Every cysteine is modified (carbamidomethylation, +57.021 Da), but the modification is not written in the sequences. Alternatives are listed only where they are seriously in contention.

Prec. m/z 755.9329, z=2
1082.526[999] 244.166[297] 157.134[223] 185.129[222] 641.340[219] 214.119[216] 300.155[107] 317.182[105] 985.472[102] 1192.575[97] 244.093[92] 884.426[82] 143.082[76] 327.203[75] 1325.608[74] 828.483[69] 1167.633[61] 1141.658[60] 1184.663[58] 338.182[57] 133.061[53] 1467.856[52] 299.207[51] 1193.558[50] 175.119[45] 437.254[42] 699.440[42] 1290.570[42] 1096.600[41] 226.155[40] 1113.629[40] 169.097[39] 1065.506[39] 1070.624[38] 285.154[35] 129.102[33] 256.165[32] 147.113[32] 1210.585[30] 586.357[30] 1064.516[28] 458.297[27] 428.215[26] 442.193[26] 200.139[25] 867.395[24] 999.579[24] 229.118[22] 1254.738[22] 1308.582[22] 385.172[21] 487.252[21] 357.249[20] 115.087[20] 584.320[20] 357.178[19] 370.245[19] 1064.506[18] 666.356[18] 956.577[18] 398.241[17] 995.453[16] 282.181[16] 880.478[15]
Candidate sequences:
  AAALANK(carb)ELQTIPK (high)
Modifications: carbamylation on K7
Precursor error: -0.2 ppm
Share of listed intensity explained: 29%
Backbone bonds with an ion: 12 of 13
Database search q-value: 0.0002
Precursor neutral mass: 1509.851 Da
What each peak is: 147.11 is y1, 244.17 is y2, 357.25 is y3, 458.30 is y4, 586.36 is y5, 699.44 is y6, 828.48 is y7, 999.58 is y8, 1113.63 is y9, 1184.66 is y10, 143.08 is b2, 214.12 is b3, 327.20 is b4, 398.24 is b5, 129.10 is y1-H2O, 226.16 is y2-H2O, 1096.60 is y9-NH3, 1167.63 is y10-NH3, 584.32 is y10-NH3^2, 666.36 is b7-NH3, 115.09 is a2, 299.21 is a4, 370.25 is a5, 256.17 is internal AAL

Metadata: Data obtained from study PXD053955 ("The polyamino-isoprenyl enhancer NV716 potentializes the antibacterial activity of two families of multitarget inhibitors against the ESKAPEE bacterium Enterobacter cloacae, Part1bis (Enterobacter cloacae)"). Sample species: Enterobacter cloacae. Peptides were generated by digestion with trypsin. Data were collected on Q Exactive Plus. These are deconvoluted peaks, so an ion of higher charge, the precursor included, can appear at its 1+ m/z.